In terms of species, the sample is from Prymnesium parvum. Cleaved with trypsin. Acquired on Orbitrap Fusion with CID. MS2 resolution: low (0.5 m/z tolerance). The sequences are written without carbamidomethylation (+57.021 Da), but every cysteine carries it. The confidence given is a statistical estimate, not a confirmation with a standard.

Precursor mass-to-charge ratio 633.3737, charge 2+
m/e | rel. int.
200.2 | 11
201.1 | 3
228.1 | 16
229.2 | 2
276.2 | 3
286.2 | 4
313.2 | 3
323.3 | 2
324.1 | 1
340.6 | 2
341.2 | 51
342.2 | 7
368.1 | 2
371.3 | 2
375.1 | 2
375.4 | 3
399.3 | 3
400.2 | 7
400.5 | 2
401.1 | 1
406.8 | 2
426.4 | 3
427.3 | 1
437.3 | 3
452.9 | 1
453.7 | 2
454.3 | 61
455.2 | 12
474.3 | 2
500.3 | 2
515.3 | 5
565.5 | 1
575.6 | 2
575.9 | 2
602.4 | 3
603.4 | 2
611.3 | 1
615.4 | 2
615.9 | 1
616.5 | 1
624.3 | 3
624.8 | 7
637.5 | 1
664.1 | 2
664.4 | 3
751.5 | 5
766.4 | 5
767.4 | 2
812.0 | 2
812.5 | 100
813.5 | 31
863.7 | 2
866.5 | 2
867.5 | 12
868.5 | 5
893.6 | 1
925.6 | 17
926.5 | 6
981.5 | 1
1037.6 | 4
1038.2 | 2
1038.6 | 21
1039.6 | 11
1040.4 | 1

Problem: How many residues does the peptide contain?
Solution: Peptide length = 12 residues.

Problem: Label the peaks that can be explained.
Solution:
m/z 400.2: y4
m/z 515.3: y5 +D
m/z 602.4: y6 +S
m/z 812.5: y8 +PL
m/z 925.6: y9 +L
m/z 1038.6: y10 +L
m/z 228.1: b2 +NI
m/z 341.2: b3 +L
m/z 454.3: b4 +L
m/z 664.4: b6 +PL
m/z 751.5: b7 +S
m/z 866.5: b8 +D
m/z 286.2: y3-17
m/z 437.3: b4-17
m/z 200.2: a2
m/z 313.2: a3
m/z 426.4: a4
m/z 624.3: precursor-18^2
m/z 455.2: b4+i
m/z 813.5: y8+i
m/z 926.5: y9+i
m/z 1039.6: y10+i

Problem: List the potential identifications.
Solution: NILLPLSDPGVK, probability 99%

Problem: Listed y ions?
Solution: y4, y5, y6, y8, y9 and y10.

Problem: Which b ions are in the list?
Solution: b2, b3, b4, b6, b7 and b8.